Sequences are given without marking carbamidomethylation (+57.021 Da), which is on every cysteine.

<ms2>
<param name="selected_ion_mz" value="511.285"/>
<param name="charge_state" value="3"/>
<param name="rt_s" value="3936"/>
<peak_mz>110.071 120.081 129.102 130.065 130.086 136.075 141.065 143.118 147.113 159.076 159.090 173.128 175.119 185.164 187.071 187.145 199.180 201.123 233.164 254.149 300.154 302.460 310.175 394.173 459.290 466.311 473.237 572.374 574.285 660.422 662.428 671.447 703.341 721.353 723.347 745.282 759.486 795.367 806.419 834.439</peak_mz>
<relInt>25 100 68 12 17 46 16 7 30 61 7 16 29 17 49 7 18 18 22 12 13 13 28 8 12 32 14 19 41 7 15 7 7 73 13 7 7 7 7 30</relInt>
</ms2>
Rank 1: RLPVPVFSLM(+15.99)SGGR
Confidence in the match: strong
Elemental formula: C68H114N20O18S | Calculated mass: 1530.8341 Da | Share of listed intensity explained: 21% | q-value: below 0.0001 | Protein: Enolase (A0A7M7H5E7) | Protein's organism: Nasonia vitripennis | Observed mass: 1530.833 Da | Order not shown by the fragments: R1-V4, P5-V6, S8-G13
What each peak is: 120.081: imm(F), 175.119: y1, 466.311: b4, 662.428: b6, 723.347: y7, 806.419: y8-CH4SO
Further peaks fit a co-eluting peptide: DALFTYYK/2 at m/z 510.76, with 147.113: y1, 187.071: b2, 300.154: b3, 310.175: y2, 473.237: y3, 574.285: y4, 721.353: y5, 834.439: y6

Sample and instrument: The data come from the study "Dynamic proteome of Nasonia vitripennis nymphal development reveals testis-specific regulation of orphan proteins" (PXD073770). Organism of origin: Nasonia vitripennis. Enzymatic digestion was performed using trypsin. Instrument = Q Exactive HF.